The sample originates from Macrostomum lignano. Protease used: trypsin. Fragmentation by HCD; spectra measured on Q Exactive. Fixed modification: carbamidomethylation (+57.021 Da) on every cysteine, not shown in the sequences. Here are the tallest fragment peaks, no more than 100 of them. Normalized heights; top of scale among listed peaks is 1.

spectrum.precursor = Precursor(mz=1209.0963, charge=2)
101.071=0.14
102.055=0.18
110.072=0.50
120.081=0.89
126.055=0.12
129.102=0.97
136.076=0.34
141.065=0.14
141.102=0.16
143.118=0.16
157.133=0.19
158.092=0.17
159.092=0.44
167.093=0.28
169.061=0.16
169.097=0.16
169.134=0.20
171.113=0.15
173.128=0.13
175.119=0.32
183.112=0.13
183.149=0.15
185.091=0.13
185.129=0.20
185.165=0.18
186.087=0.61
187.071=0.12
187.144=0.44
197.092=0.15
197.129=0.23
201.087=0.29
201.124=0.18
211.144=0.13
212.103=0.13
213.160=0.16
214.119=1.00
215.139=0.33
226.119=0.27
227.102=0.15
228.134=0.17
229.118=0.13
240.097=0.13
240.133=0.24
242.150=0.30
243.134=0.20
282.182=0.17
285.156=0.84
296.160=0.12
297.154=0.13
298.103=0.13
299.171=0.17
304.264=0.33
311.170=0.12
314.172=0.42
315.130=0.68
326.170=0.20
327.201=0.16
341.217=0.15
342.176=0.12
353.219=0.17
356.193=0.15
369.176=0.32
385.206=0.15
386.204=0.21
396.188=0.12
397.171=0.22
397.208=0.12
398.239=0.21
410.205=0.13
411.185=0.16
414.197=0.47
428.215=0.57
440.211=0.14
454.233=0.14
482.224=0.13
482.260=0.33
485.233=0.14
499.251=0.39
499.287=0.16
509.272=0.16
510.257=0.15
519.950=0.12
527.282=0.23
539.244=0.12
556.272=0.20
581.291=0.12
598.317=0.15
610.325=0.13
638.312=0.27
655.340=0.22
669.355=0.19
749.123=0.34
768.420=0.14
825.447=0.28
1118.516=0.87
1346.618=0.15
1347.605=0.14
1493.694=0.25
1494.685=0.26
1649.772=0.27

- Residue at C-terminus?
  D, that is, aspartate.

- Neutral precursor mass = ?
  By the relation M = (m/z − 1.00728) × 2, M is 2416.178 Da.

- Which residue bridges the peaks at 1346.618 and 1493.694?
  The gap is 147.076, which matches phenylalanine (F), residue mass 147.068.

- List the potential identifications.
  VNAELAGLGVFVEPMRDAETLAD
Match probability: 90%
Competing matches: none in contention

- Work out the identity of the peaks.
  214.119 -> b2 | 120.081 -> Imm-F | 1118.516 -> y10 | 285.156 -> b3 | 315.130 -> int NAE | 428.215 -> int NAEL | 414.197 -> b4 | 314.172 -> int AEL | 242.150 -> int LAG | 825.447 -> b9 | 1649.772 -> y15 | 638.312 -> b7-NH3 | 1493.694 -> y13 | 527.282 -> b5 | 655.340 -> b7 | 397.171 -> b4-NH3 | 386.204 -> a4 | 326.170 -> int VEP | 102.055 -> Imm-E | 299.171 -> int AGLG | 228.134 -> int GLG | 509.272 -> b5-H2O | 327.201 -> int GLGV | 499.287 -> a5 | 385.206 -> int AELA | 510.257 -> b5-NH3 | 598.317 -> b6 | 197.092 -> b2-NH3 | 1346.618 -> y12 | 768.420 -> b8 | 296.160 -> int AEL-H2O | 581.291 -> b6-NH3 | 396.188 -> b4-H2O | 187.071 -> y2-H2O

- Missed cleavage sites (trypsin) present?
  1 (after R16).